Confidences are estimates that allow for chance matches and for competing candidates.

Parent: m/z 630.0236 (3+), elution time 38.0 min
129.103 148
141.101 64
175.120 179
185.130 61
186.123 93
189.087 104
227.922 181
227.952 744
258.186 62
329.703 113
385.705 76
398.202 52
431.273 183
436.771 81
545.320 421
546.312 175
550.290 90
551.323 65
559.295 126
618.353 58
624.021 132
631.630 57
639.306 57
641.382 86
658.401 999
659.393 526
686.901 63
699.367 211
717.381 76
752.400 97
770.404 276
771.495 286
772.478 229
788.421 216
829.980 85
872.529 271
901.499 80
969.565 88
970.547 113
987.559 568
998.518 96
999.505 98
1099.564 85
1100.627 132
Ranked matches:
* Q(deam)TGKTSIAIDTIINQKR 0.35
Observed mass: 1887.049 Da
Labelled peaks:
- 175.120: y1 +R
- 431.273: y3 +QK
- 545.320: y4 +N
- 658.401: y5 +I
- 329.703: y5++
- 771.495: y6 +I
- 872.529: y7 +T
- 436.771: y7++
- 987.559: y8 +D
- 1100.627: y9 +I
- 717.381: b7
- 788.421: b8 +A
- 901.499: b9 +I
- 559.295: b11++ +DT
- 641.382: y5-NH3
- 969.565: y8-H2O
- 970.547: y8-NH3
- 398.202: b4-H2O
- 699.367: b7-H2O
- 770.404: b8-H2O
- 385.705: b8-H2O++
- 998.518: b10-H2O
- 999.505: b10-NH3
- 1099.564: b11-H2O
- 550.290: b11-H2O++
- 624.021: prec-H2O+++
- 185.130: internal IA
- 186.123: internal GK
- 189.087: internal TS

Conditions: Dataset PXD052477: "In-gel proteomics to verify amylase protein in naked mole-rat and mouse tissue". Species in the dataset: Mus musculus and Heterocephalus glaber. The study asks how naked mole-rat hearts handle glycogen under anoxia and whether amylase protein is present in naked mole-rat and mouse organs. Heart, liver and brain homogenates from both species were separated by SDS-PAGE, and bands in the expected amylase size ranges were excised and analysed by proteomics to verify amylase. Experimental condition: extract: in-gel tryptic digest. For digestion, trypsin was used. Which instrument and fragmentation? Orbitrap Exploris 480 and HCD.